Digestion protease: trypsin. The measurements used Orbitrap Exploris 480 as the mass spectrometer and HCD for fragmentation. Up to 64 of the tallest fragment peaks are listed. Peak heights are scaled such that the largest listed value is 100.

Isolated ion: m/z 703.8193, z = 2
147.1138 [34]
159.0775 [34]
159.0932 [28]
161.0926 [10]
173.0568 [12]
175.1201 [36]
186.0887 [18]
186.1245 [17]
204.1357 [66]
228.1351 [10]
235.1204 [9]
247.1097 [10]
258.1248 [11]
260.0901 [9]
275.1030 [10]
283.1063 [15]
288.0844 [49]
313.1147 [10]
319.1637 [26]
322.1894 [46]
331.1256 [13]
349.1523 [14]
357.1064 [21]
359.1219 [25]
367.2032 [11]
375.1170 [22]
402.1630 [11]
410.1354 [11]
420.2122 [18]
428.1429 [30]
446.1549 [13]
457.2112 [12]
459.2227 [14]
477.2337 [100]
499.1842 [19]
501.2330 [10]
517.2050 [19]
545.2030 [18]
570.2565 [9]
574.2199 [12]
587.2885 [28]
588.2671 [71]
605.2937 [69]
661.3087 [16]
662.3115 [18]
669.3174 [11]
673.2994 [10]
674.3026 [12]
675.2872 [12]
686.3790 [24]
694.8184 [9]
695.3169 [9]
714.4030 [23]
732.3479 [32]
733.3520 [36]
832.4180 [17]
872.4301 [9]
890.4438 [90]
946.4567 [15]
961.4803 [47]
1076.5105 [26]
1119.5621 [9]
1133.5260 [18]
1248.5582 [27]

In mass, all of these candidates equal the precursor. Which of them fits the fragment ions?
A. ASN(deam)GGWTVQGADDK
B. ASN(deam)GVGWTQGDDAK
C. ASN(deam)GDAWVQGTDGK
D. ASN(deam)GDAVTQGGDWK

C = ASN(deam)GDAWVQGTDGK.

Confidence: near certain
Identified fragments:
- y1 +K, 147.1138
- y2 +G, 204.1357
- y3 +D, 319.1637
- y4 +T, 420.2122
- y5 +G, 477.2337
- y6 +Q, 605.2937
- y8 +WV, 890.4438
- y9 +A, 961.4803
- y10 +D, 1076.5105
- y11 +G, 1133.5260
- y12 +N(deam), 1248.5582
- b2 +AS, 159.0775
- b4 +N(deam)G, 331.1256
- b5 +D, 446.1549
- y2-H2O, 186.1245
- y5-H2O, 459.2227
- y6-H2O, 587.2885
- y6-NH3, 588.2671
- y8-H2O, 872.4301
- b4-H2O, 313.1147
- b5-H2O, 428.1429
- b6-H2O, 499.1842
- p-H2O^2, 694.8184
- int N(deam)G, 173.0568
- int QG, 186.0887
- int VQ, 228.1351
- int AW, 258.1248
- int SN(deam)G, 260.0901
- int N(deam)GD, 288.0844
- int N(deam)GDA, 359.1219
- int SN(deam)GD, 375.1170
- int QGTD, 402.1630
- immonium W, 159.0932
- p-H2O^2 isotope, 695.3169